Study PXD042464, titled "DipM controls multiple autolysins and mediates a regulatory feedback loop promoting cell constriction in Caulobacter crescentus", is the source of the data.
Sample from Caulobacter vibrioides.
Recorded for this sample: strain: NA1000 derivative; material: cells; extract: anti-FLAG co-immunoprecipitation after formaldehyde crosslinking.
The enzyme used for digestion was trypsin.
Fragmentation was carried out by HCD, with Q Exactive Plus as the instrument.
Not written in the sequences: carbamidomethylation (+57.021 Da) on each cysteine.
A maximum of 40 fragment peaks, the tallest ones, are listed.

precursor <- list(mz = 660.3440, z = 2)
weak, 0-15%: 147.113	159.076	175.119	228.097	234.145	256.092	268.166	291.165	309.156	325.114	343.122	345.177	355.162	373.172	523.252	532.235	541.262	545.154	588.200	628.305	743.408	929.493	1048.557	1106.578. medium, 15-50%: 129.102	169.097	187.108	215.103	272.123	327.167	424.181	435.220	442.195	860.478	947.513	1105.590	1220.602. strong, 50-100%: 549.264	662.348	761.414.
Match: VDGTSVVLNGSGSK (prob. 99%)
Explained intensity: 80%; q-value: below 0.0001; Source protein: Sialic acid-specific 9-O-acetylesterase (CCNA_03151, A0A0H3CCH7); Species: Caulobacter vibrioides; Precursor neutral mass: 1318.673 Da
Peak identities:
* 147.113 = y1
* 234.145 = y2
* 291.165 = y3
* 435.220 = y5
* 549.264 = y6
* 662.348 = y7
* 761.414 = y8
* 860.478 = y9
* 947.513 = y10
* 1048.557 = y11
* 1105.590 = y12
* 1220.602 = y13
* 215.103 = b2
* 272.123 = b3
* 373.172 = b4
* 129.102 = y1-18
* 532.235 = y6-17
* 743.408 = y8-18
* 929.493 = y10-18
* 355.162 = b4-18
* 442.195 = b5-18
* 541.262 = b6-18
* 187.108 = a2
* 345.177 = a4
* 159.076 = internal-GT